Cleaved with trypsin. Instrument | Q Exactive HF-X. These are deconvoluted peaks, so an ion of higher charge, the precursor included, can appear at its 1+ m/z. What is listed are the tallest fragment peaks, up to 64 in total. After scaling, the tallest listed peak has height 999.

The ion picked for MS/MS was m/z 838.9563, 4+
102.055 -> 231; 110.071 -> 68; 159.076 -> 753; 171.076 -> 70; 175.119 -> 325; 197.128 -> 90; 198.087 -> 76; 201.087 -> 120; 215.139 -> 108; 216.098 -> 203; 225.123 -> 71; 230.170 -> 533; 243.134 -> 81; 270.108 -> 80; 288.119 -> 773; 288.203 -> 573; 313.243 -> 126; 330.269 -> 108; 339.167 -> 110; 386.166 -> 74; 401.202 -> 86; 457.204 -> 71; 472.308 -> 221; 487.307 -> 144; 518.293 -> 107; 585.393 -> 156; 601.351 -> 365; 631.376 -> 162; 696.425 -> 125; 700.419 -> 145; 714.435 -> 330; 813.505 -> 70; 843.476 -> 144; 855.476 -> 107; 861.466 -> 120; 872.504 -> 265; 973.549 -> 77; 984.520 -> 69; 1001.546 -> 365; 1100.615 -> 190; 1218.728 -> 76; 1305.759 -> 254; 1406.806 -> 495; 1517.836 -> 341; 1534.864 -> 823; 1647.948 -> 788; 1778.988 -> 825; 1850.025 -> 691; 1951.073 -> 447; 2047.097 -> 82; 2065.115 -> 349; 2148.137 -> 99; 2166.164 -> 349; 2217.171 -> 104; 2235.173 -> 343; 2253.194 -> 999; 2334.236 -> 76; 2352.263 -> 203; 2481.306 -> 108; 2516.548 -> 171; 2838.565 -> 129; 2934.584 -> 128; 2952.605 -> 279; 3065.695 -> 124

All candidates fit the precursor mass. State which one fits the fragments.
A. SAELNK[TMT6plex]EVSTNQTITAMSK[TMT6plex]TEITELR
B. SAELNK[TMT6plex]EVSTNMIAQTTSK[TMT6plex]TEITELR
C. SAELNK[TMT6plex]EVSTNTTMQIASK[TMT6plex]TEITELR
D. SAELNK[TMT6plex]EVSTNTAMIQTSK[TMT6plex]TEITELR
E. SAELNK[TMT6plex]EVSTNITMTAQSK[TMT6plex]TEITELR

It's D: SAELNK[TMT6plex]EVSTNTAMIQTSK[TMT6plex]TEITELR.

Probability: 99%
Assignments: 2253.194 y_18, 1778.988 y_13, 1534.864 y_11, 1647.948 y_12, 288.119 b_3, 159.076 b_2, 1850.025 y_14, 288.203 y_2, 230.170 intact tag, 1406.806 y_10, 1951.073 y_15, 1001.546 b_7, 601.351 y_8-NH3++, 2166.164 y_17, 2065.115 y_16, 2235.173 y_18-H2O, 1517.836 y_11-NH3, 714.435 int(ELNK[TMT6plex]), 175.119 y_1, 2952.605 y_22, 872.504 b_6, 1305.759 y_9, 102.055 imm(E), 472.308 int(NK[TMT6plex]), 2352.263 y_19, 216.098 int(TN), 1100.615 b_8, 631.376 y_5, 585.393 int(LNK[TMT6plex]), 700.419 int(NK[TMT6plex]EV), 487.307 int(K[TMT6plex]E), 2838.565 y_21, 2934.584 y_22-H2O, 3065.695 y_23, 861.466 y_7, 201.087 int(AE), 2481.306 y_20, 215.139 int(IT), 518.293 y_4, 855.476 b_6-NH3, 2148.137 y_17-H2O, 197.128 int(IT-H2O), 401.202 b_4, 2047.097 y_16-H2O, 243.134 int(EL), 270.108 b_3-H2O, 973.549 a_7, 198.087 int(TN-H2O), 1218.728 y_8, 2334.236 y_19-H2O, 225.123 int(EL-H2O), 984.520 b_7-NH3